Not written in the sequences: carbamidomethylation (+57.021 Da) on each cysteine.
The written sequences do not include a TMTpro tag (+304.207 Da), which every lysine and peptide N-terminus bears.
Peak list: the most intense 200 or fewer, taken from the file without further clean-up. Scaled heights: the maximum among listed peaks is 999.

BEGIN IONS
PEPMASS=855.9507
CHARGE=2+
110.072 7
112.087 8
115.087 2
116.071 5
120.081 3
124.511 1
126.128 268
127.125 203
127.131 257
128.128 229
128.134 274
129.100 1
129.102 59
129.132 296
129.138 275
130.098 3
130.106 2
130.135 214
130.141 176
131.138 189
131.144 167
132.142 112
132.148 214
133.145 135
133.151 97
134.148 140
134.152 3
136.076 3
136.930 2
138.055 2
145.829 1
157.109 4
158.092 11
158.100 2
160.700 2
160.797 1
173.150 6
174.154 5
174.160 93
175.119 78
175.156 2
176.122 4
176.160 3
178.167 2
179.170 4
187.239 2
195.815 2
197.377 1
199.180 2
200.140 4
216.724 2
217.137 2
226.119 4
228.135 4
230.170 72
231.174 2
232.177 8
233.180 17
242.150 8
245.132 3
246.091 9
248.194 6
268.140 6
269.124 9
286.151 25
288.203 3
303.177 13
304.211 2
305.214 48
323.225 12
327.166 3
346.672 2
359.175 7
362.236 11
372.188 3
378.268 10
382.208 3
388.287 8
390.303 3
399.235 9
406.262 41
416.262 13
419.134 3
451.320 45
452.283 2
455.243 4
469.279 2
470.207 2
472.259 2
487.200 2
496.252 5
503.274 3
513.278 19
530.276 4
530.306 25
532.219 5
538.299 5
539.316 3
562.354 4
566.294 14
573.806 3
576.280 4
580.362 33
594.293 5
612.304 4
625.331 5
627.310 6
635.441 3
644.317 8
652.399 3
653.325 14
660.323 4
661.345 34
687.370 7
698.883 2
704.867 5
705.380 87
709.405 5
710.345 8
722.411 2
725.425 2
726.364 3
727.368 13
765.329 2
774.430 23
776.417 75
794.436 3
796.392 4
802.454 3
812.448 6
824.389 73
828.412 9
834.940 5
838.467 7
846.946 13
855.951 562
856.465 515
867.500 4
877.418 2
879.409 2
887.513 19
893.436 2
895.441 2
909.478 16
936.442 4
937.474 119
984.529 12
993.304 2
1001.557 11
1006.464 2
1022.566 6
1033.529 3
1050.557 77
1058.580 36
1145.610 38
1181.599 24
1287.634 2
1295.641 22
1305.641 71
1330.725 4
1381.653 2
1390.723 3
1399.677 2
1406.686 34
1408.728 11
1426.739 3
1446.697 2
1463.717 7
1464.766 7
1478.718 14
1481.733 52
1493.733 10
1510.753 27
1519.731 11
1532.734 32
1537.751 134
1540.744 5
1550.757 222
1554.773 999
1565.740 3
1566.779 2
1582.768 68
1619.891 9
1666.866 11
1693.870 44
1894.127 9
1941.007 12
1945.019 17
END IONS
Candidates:
1. TCSGNLIMNLQR (confidence 0.99)
Formula: C64[13C]7H124N20[15N]2O22S2; Calculated mass: 1709.8878 Da; Protein: PDZ and LIM domain protein 5 isoform X1 (PDLIM5, A0A9F5IT30); Measured neutral mass: 1709.887 Da; Order taken from the database: none
Ions assigned:
immonium R-NH3 112.09
reporter 126.13
reporter 127.13
reporter 127.13
reporter 128.13
reporter 128.13
reporter 129.13
reporter 129.14
reporter 130.14
reporter 130.14
reporter 131.14
reporter 131.14
reporter 132.14
reporter 132.15
reporter 133.15
reporter 133.15
reporter 134.15
reporter 134.15
y1-H2O 157.11
y1-NH3 158.09
y1 175.12
y1 isotope 176.12
y2-NH3 286.15
y2 303.18
tag ion 305.21
int IMN 359.18
int SGNL 372.19
a1 378.27
y3-NH3 399.24
b1 406.26
y3 416.26
int CSGN 419.13
int NLIM 472.26
y4-NH3 513.28
y4 530.31
a2 538.30
b2 566.29
a3 625.33
y5-NH3 644.32
b3 653.33
y5 661.35
b4 710.35
y6 774.43
a5 796.39
b5 824.39
prec-H2O++ 846.95
prec++ 855.95
y7 887.51
a6 909.48
b6 937.47
y8-NH3 984.53
y8 1001.56
a7 1022.57
b7-NH3 1033.53
b7 1050.56
y9 1058.58
y10 1145.61
b8 1181.60
y11-H2O 1287.63
b9 1295.64
y11 1305.64
b10-H2O 1390.72
b10 1408.73

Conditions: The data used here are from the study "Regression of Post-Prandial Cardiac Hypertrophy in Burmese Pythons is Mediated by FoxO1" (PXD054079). Sampled organism(s): Python bivittatus. Recorded for this sample: material: heart ventricle tissue; mixed: pooled feeding timepoints (TMT multiplex). The digest was prepared with trypsin. Acquisition was done on Q Exactive HF-X. Fragment peaks have been charge-reduced to 1+ wherever their charge could be determined.